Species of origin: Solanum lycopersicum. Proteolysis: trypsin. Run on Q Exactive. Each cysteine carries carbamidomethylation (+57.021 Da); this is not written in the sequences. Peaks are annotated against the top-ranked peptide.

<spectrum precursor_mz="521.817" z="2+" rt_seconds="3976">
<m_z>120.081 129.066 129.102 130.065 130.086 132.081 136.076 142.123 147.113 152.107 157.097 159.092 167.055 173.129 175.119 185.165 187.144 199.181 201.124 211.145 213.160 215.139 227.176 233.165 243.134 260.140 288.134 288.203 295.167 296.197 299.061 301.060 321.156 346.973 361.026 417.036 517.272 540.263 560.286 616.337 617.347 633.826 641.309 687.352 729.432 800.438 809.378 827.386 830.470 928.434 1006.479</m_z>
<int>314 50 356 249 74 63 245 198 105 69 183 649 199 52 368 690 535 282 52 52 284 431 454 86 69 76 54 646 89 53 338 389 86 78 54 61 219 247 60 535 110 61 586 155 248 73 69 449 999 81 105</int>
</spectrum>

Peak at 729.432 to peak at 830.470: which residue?
Subtraction gives 101.038, which matches the residue mass of threonine (T) (101.048).

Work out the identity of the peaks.
y1 = 175.119; y2 = 288.203; y4 = 517.272; y5 = 616.337; y6 = 729.432; y7 = 830.470; b2 = 213.160; b3-H2O = 296.197; a2 = 185.165

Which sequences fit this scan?
LVTLVNDLR - confident
Probably co-isolated: LTWTAMYR, 2+, precursor 521.26. Ions: b2 = 215.139; y4 = 540.263; y5 = 641.309; y6 = 827.386; y7 = 928.434